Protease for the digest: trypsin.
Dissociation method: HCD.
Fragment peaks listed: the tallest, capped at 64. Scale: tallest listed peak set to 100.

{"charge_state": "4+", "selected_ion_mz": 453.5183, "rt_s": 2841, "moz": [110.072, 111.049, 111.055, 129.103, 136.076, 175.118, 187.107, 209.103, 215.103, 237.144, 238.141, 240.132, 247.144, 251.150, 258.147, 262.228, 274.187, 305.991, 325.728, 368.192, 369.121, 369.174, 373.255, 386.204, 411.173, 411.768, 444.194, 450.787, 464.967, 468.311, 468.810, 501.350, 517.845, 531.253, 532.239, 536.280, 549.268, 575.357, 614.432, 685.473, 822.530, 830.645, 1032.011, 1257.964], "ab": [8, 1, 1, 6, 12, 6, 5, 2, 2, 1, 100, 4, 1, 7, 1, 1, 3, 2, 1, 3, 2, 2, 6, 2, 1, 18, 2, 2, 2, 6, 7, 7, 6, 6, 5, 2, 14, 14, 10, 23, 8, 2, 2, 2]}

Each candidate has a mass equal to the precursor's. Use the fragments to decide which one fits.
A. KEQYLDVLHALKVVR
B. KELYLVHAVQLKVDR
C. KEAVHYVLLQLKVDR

Answer: A
Count of matched b and y ions: 14 for A, 2 for B and 2 for C.

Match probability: 0.99
Explained peaks: 685.47 = y(6) | 411.77 = y(7)^2 | 549.27 = b(4) | 575.36 = y(10)^2 | 136.08 = Y immonium | 614.43 = y(5) | 110.07 = H immonium | 822.53 = y(7) | 468.81 = y(8)^2+i | 251.15 = internal-LH | 501.35 = y(4) | 175.12 = y(1) | 468.31 = y(8)^2 | 531.25 = b(4)-H2O | 517.85 = y(9)^2 | 373.26 = y(3) | 187.11 = internal-DV-CO | 532.24 = b(4)-NH3 | 240.13 = b(2)-H2O | 274.19 = y(2) | 368.19 = b(3)-H2O | 209.10 = internal-HA | 386.20 = b(3) | 369.17 = b(3)-NH3 | 215.10 = internal-DV | 258.15 = b(2)